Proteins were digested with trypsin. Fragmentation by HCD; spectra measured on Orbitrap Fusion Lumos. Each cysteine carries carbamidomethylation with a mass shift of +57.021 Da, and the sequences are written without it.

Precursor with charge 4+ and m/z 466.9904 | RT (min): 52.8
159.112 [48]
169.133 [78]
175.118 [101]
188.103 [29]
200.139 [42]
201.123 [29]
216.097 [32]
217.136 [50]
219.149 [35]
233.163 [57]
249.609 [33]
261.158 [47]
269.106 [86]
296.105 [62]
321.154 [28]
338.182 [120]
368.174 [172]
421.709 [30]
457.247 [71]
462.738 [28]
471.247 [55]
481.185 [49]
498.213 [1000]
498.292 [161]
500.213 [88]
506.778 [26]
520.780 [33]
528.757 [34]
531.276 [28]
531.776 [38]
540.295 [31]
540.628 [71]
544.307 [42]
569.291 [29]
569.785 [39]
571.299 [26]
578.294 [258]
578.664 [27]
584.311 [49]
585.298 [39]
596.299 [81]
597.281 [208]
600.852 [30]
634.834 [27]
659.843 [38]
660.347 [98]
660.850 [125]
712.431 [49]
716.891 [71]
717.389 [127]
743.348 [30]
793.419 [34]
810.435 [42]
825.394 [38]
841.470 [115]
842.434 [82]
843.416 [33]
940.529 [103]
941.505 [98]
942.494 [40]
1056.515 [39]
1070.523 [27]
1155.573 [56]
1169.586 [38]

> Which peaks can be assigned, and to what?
[(175.12, "y1"), (338.18, "y2"), (498.21, "y3"), (249.61, "y3++"), (597.28, "y4"), (825.39, "y6"), (462.74, "y7++"), (584.31, "y14+++"), (216.10, "b2"), (743.35, "b6"), (421.71, "b7++"), (471.25, "b8++"), (520.78, "b9++"), (1155.57, "b10"), (578.29, "b10++"), (634.83, "b11++"), (321.15, "y2-NH3"), (481.19, "y3-NH3"), (569.29, "b10-H2O++"), (569.79, "b10-NH3++"), (188.10, "a2")]

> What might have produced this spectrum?
NTFHKDVVVDLVCYR - 0.99

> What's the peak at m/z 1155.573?
m/z 1155.573 represents b10, namely the first 10 residues (NTFHKDVVVD), charge 1+.

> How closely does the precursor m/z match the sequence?
The m/z calculates to 466.9898, so the error is +1.3 ppm.

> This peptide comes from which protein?
2-oxoglutarate dehydrogenase complex component E1 (Ogdh, Q60597), residues 495 to 509.

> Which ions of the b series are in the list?
b2, b6, b7, b8, b9, b10 and b11.